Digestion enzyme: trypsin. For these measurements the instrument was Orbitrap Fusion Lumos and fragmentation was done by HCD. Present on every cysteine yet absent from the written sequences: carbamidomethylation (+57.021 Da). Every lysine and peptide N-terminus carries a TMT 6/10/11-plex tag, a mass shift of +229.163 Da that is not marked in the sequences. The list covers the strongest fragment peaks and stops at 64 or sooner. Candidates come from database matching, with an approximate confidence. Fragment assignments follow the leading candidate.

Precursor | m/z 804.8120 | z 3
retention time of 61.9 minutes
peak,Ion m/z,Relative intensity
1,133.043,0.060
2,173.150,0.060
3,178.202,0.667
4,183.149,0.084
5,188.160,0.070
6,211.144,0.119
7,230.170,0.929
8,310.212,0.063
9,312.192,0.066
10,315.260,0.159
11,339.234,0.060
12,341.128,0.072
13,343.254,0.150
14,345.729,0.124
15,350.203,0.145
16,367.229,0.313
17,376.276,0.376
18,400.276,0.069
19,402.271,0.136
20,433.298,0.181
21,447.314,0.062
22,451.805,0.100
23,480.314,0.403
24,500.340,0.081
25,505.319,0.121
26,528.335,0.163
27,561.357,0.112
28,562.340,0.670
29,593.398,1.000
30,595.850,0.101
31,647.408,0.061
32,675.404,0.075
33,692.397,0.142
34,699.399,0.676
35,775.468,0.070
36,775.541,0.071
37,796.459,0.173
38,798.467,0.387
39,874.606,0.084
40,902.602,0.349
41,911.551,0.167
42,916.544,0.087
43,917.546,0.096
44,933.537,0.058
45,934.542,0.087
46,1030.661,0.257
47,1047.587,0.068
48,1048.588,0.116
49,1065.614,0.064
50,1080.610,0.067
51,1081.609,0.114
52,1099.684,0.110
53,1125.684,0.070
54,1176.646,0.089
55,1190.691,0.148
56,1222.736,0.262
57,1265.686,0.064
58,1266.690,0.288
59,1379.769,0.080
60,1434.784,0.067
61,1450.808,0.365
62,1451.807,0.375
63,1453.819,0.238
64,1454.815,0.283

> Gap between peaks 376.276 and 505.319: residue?
The residue mass of glutamate (E) is 129.043, which matches the gap of 129.043.

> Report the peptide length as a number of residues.
17 residues.

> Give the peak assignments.
376.276: y1 +K | 505.319: y2 +E | 562.340: y3 +G | 699.399: y4 +H | 350.203: y4^2 | 798.467: y5 +V | 911.551: y6 +I | 1125.684: y8 +TL | 1222.736: y9 +P | 367.229: b1 +H | 480.314: b2 +L | 593.398: b3 +L | 345.729: b4^2 +P | 402.271: b5^2 +L | 902.602: b6 +V | 451.805: b6^2 | 1030.661: b7 +Q | 1190.691: b8 +C | 595.850: b8^2 | 339.234: a1 | 874.606: a6 | 183.149: internal LP-28 | 211.144: internal LP | 310.212: internal PLV | 312.192: internal PTL | 133.043: imm(C(cam)) | 230.170: intact tag

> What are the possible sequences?
HLLPLVQCPTLIVHGEK - very strong
Probably co-isolated: IGQFQLMQGK/2 at m/z 804.47, with 400.276: b2 | 433.298: y2 | 528.335: b3 | 561.357: y3 | 675.404: b4 | 692.397: y4 | 916.544: b6 | 933.537: y6 | 1047.587: b7 | 1080.610: y7 | 1265.686: y9